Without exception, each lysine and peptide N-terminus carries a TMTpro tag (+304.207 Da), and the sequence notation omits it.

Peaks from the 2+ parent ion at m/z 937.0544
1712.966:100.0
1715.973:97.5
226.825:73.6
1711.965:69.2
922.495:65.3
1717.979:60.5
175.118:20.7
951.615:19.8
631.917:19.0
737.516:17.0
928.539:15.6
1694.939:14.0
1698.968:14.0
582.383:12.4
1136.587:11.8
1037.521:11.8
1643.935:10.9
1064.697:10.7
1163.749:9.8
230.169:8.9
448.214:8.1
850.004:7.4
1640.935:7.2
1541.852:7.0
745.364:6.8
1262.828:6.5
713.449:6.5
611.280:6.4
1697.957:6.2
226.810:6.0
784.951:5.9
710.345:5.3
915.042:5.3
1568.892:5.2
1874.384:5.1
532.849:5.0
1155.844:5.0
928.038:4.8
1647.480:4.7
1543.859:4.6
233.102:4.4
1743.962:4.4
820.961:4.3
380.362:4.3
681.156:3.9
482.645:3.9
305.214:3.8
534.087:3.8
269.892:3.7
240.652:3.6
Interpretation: KVDLVVYTGDR (firm, 99%)
Modifications: only the fixed ones
Molecular formula: C72[13C]14H143N17[15N]4O24
Bonds covered: 8 of 10
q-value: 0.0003
From protein: Molybdopterin oxidoreductase, iron-sulfur binding subunit (hmoA, Q6MML9)
Neutral mass: 1872.094 Da
Peak identities: 175.118 is y1, 448.214 is y4, 611.280 is y5, 710.345 is y6, 922.495 is y8, 1037.521 is y9, 1136.587 is y10, 737.516 is b1, 951.615 is b3, 1064.697 is b4, 1163.749 is b5, 582.383 is b5^2+, 1262.828 is b6, 631.917 is b6^2+, 713.449 is b7^2+, 1698.968 is b10, 850.004 is b10^2+, 928.038 is p-18^2+, 928.539 is p-17^2+, 305.214 is intact tag

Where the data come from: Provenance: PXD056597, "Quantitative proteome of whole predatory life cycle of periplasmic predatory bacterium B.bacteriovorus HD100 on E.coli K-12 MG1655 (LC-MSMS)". The origin of the sample is Bdellovibrio bacteriovorus HD100. Experimental condition: strain: HD100 and K-12 MG1655; material: cell pellet; genotype: wild type; medium: Ca/HEPES buffer. Enzyme: trypsin. What were the spectra measured on? Orbitrap Fusion Lumos.